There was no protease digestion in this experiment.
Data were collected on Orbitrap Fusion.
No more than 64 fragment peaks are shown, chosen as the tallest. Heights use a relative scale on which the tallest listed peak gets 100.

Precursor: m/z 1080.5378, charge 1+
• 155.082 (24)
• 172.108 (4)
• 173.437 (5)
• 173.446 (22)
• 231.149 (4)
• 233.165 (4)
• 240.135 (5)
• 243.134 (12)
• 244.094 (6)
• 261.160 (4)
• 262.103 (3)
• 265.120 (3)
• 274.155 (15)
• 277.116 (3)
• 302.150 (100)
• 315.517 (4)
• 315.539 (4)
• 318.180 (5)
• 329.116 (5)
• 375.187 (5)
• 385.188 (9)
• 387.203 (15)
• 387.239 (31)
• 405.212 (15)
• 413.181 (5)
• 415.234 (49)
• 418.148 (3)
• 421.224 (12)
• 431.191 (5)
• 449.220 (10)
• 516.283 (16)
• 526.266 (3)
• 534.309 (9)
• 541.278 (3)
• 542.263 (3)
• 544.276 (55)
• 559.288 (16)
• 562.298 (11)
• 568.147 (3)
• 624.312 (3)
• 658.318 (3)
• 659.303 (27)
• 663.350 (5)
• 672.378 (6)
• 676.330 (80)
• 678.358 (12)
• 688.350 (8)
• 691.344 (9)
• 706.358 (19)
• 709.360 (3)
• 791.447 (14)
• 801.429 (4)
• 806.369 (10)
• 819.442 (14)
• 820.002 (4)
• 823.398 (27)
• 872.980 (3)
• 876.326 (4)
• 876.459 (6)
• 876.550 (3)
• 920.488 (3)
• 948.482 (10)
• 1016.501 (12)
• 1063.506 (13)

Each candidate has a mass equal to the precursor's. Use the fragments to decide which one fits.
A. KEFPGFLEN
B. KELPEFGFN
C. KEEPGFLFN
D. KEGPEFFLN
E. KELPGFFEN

A. Counting the matched b and y ions gives 9 for A, 3 for B, 3 for C, 2 for D and 5 for E.

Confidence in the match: very high
Labelled peaks: 244.094 [y2-H2O]; 262.103 [y2]; 302.150 [internal FPG]; 318.180 [internal GFL]; 375.187 [y3]; 405.212 [b3]; 415.234 [internal PGFL]; 431.191 [internal EFPG]; 449.220 [internal FPGF]; 541.278 [b5-H2O]; 542.263 [b5-NH3]; 544.276 [internal PGFLE]; 559.288 [b5]; 658.318 [y6-H2O]; 659.303 [y6-NH3]; 676.330 [y6]; 678.358 [a6]; 688.350 [b6-H2O]; 706.358 [b6]; 791.447 [a7]; 801.429 [b7-H2O]; 806.369 [y7-NH3]; 819.442 [b7]; 823.398 [y7]; 920.488 [a8]; 948.482 [b8]; 1063.506 [prec-NH3]